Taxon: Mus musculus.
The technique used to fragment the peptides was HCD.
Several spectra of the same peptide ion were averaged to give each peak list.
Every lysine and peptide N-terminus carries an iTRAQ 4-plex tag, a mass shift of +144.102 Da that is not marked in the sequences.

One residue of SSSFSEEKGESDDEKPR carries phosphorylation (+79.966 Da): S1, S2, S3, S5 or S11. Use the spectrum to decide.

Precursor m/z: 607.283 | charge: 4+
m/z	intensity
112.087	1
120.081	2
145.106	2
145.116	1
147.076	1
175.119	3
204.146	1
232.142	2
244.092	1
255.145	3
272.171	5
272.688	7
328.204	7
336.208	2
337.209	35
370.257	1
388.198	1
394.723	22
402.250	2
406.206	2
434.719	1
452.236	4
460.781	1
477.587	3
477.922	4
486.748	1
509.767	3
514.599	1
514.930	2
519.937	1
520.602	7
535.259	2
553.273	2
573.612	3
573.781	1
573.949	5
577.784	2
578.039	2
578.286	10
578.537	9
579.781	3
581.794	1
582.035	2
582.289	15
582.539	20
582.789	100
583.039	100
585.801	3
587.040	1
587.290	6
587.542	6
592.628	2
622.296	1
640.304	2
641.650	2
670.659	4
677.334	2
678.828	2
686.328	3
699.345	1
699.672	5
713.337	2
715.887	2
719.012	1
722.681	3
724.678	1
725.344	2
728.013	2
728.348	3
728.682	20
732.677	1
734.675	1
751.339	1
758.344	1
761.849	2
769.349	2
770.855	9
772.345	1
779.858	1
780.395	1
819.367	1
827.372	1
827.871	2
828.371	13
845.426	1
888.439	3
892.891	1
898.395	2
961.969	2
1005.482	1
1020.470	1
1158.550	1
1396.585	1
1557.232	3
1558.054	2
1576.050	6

It sits on S11: SSSFSEEKGES[+79.9663]DDEKPR. On the basis of b(8)^2+ at 585.801, b(5) at 640.304 and b(6) at 769.349, the site that fits is S11, not S5. b(4) at 553.273, b(8)^2+ at 585.801 and b(6) at 769.349 can be explained by S11 but not by S3. Supporting ion data: b(4) at 553.273, b(8)^2+ at 585.801 and b(6) at 769.349. Fit: S11, not S2.

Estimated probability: 99%
Ions assigned: 112.087 -> immonium R-NH3 | 120.081 -> immonium F | 145.106 -> tag ion | 175.119 -> y(1) | 204.146 -> a(1) | 232.142 -> b(1) | 255.145 -> y(2)-NH3 | 272.171 -> y(2) | 272.688 -> y(3)^2+ | 328.204 -> y(4)-H2O^2+ | 337.209 -> y(4)^2+ | 370.257 -> int KP | 388.198 -> b(3)-H2O | 394.723 -> y(5)^2+ | 402.250 -> int EK | 406.206 -> b(3) | 452.236 -> y(6)^2+ | 486.748 -> y(7)-H3PO4^2+ | 535.259 -> b(4)-H2O | 553.273 -> b(4) | 579.781 -> y(9)-H3PO4^2+ | 582.789 -> precursor-H3PO4^4+ | 583.039 -> precursor-H3PO4^4+ M+1 | 585.801 -> b(8)^2+ | 622.296 -> b(5)-H2O | 640.304 -> b(5) | 678.828 -> b(10)^2+ | 713.337 -> b(11)-H3PO4^2+ | 751.339 -> b(16)^3+ | 769.349 -> b(6) | 770.855 -> b(12)-H3PO4^2+ | 780.395 -> y(11)-H3PO4^2+ | 828.371 -> b(13)-H3PO4^2+ | 888.439 -> y(13)-H3PO4^2+ | 892.891 -> b(14)-H3PO4^2+ | 898.395 -> b(7) | 961.969 -> y(14)-H3PO4^2+ | 1005.482 -> y(15)-H3PO4^2+ | 1158.550 -> y(9)-H3PO4